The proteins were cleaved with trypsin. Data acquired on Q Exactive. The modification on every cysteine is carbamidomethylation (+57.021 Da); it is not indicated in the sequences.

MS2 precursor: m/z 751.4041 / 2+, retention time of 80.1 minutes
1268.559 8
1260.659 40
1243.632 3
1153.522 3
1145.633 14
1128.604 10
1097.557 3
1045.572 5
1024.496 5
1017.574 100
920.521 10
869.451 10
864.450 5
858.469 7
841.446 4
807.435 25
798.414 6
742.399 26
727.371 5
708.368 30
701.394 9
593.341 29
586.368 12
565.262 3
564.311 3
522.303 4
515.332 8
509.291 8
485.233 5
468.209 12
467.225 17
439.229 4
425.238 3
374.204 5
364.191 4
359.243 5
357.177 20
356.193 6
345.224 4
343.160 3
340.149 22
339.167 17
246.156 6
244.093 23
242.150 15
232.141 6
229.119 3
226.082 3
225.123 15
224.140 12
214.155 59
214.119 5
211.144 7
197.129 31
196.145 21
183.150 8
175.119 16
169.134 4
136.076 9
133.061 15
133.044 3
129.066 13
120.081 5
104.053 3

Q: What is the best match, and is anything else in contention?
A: QIDQPLVDAYLAR - very high, 99%

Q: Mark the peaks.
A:
  1017.574 y9
  214.155 a2
  1260.659 y11
  708.368 y6
  593.341 y5
  742.399 precursor-H2O²⁺
  807.435 y7
  244.093 int. DQ
  340.149 b3-NH3
  357.177 b3
  339.167 b3-H2O
  467.225 b4-H2O
  175.119 y1
  225.123 b2-NH3
  242.150 b2
  1145.633 y10
  468.209 b4-NH3
  224.140 b2-H2O
  920.521 y8
  1128.604 y10-NH3
  136.076 imm. Y
  183.150 int. PL-CO
  509.291 y9²⁺
  211.144 int. PL
  246.156 y2
  485.233 b4
  359.243 y3
  522.303 y4
  564.311 y10-H2O²⁺
  229.119 int. ID
  565.262 b5-NH3
  425.238 int. PLVD
  1243.632 y11-NH3
Likely co-fragmented peptide: EREALQAAIDECYDAGLLGR, charge 3, m/z 750.70; its peaks: y2 232.141, y3 345.224, y5 515.332, y6 586.368, y7 701.394, b6 727.371, b7 798.414, b8 869.451, b10 1097.557, y11 1268.559